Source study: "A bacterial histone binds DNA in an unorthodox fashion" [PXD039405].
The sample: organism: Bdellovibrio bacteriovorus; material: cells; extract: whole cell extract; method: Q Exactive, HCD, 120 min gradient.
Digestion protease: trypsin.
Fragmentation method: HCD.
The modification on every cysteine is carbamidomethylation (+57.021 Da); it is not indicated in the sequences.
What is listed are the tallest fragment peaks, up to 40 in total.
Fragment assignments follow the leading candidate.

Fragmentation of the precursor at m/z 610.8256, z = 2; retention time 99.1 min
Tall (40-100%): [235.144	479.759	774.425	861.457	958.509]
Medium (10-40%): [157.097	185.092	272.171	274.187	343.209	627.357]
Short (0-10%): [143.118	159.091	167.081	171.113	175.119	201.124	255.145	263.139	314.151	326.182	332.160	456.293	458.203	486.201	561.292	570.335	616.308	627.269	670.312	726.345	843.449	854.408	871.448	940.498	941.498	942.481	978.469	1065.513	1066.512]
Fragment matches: 175.119: y1, 272.171: y2, 343.209: y3, 456.293: y4, 570.335: y5, 627.357: y6, 774.425: y7, 861.457: y8, 958.509: y9, 479.759: y9 2+, 561.292: y10 2+, 263.139: b2, 255.145: y2-NH3, 326.182: y3-NH3, 843.449: y8-H2O, 940.498: y9-H2O, 235.144: a2, 157.097: internal PS-CO, 167.081: internal PS-H2O, 185.092: internal PS, 314.151: internal PSF-H2O, 332.160: internal PSF, 616.308: internal PSFGNL
Best hit: VYPSFGNLAPR
Est. probability: 0.99
Modified residues: none | Elemental formula: C57H85N15O15 | Matched intensity: 87% | Cleavages seen: 10 of 10 | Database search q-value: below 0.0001 | From protein: succinate dehydrogenase (sdhA, A0A150WD54) | Species: Bdellovibrio bacteriovorus | Precursor neutral mass: 1219.637 Da